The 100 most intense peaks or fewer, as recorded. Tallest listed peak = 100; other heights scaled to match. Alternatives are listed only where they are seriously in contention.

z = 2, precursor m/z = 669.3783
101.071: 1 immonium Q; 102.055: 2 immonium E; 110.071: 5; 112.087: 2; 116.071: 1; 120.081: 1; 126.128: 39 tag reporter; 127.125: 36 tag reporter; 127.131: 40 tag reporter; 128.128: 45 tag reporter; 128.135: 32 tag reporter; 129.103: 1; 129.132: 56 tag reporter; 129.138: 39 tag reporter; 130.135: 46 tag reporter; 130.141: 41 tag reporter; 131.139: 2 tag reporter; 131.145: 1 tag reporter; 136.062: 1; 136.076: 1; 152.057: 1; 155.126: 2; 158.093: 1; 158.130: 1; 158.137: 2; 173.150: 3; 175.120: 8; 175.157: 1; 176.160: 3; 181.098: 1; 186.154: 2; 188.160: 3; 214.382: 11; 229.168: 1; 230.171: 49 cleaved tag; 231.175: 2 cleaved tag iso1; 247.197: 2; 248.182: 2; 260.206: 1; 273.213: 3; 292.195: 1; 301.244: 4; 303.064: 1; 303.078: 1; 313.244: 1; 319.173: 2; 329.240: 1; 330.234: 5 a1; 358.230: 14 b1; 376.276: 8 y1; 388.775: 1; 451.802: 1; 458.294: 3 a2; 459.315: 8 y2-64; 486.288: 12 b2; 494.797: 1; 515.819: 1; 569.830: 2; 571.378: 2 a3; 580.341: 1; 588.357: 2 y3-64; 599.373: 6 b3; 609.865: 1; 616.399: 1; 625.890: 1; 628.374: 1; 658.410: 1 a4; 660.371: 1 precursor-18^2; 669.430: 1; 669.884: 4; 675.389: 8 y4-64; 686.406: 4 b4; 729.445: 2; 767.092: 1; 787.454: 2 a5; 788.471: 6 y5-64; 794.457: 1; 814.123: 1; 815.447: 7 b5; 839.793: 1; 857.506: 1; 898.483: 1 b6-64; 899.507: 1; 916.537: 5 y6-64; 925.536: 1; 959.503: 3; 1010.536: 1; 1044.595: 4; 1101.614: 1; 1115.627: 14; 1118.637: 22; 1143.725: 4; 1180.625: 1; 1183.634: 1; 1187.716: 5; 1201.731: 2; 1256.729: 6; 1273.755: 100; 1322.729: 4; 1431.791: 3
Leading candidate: (+229.16)-QQLSEM(+15.99)K(+229.16)
How sure: 99%
Lower-ranked matches: -
Elemental formula: C51[13C]8H102N12[15N]2O18S | Calculated mass: 1336.7426 Da | Bonds covered: 6 of 6 | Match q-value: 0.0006

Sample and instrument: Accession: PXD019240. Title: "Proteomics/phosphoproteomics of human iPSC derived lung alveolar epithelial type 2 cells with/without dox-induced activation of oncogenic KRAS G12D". The biological material was derived from Homo sapiens. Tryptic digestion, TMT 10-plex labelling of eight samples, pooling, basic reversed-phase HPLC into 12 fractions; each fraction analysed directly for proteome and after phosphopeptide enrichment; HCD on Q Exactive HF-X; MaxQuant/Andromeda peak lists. Recorded for this sample: strain: iPSC line with NKX2-1 GFP and SFTPC tdTomato reporters; material: iPSC-derived alveolar epithelial type 2 cells; genotype: doxycycline-inducible KRAS G12D in AAVS1; extract: whole proteome; tmt mix: doxycycline vs vehicle. The peptides result from digestion with trypsin. MS used: Q Exactive HF-X. Processing: isotope clusters collapsed and converted to charge 1; other peaks left as measured.